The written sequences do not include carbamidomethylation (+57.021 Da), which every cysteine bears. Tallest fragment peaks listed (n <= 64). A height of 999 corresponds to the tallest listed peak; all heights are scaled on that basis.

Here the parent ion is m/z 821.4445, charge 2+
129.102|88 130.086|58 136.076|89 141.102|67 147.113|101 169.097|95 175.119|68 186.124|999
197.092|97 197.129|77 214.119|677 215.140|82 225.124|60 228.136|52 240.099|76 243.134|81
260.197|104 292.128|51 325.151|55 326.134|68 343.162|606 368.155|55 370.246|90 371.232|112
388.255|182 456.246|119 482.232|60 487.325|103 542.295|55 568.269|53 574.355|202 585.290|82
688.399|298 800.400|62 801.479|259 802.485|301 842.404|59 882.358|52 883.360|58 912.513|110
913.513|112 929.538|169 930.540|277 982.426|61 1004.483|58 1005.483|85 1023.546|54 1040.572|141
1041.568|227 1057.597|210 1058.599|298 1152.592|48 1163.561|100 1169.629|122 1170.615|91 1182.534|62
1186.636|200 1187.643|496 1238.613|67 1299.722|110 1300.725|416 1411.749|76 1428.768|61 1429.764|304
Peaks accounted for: y1-H2O+ (129.102), y1-NH3+ (130.086), y1+ (147.113), a2+ (186.124), b2-NH3+ (197.092), b2+ (214.119), internal EL-CO (215.140), internal EL-H2O (225.124), internal LN (228.136), internal EL (243.134), y2+ (260.197), b3-H2O+ (325.151), b3-NH3+ (326.134), b3+ (343.162), y3-H2O+ (370.246), y3-NH3+ (371.232), y3+ (388.255), b4+ (456.246), y4+ (487.325), y5+ (574.355), b5+ (585.290), y6+ (688.399), y7+ (801.479), y8-NH3+ (912.513), y8-NH3+ 13C (913.513), y8+ (929.538), y9-NH3+ (1040.572), y9+ (1057.597), y10-NH3+ (1169.629), y10+ (1186.636), y11+ (1299.722), y12-NH3+ (1411.749), y12+ (1428.768)
ID: NVELEQQLNSVQLK [near certain, 99%]
Molecular formula: C70H120N20O25 | Share of listed intensity explained: 60% | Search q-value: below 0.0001 | From protein: Uncharacterized protein (KIW84_074098, A0A9D4VSV0) | Protein's organism: Pisum sativum | Neutral mass: 1640.874 Da | Order taken from the database: N1-V2

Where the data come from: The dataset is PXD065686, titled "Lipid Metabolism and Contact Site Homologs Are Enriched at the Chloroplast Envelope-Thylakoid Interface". Species sampled: Lathyrus oleraceus. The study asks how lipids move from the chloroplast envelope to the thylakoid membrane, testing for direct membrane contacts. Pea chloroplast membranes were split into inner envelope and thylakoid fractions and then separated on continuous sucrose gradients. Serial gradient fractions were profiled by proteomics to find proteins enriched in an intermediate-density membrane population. Experimental condition: material: chloroplast membrane fraction; extract: sucrose gradient membrane fraction, in-gel tryptic digest. The proteins had been digested by trypsin. The instrument was Orbitrap Eclipse.